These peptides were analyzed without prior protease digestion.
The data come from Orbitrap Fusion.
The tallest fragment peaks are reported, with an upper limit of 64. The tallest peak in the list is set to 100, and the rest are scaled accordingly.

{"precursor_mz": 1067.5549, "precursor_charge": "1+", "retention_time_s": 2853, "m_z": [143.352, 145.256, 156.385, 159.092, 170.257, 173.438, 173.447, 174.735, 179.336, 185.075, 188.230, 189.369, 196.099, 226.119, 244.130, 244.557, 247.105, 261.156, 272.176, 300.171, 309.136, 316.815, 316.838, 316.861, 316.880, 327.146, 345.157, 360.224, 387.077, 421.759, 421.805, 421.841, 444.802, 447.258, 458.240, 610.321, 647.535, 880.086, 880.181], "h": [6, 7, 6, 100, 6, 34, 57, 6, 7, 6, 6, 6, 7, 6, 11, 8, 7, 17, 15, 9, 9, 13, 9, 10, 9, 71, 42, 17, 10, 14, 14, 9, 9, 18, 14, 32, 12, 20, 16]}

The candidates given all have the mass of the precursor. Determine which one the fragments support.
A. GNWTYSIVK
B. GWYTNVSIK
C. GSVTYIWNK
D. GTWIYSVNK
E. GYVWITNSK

Answer: D
b and y ions with a match: 0 for A, 0 for B, 2 for C, 6 for D and 0 for E.

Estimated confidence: confident, 99%
Labelled peaks: 159.092 = immonium W | 261.156 = y2 | 345.157 = b3 | 360.224 = y3 | 447.258 = y4 | 458.240 = b4 | 610.321 = y5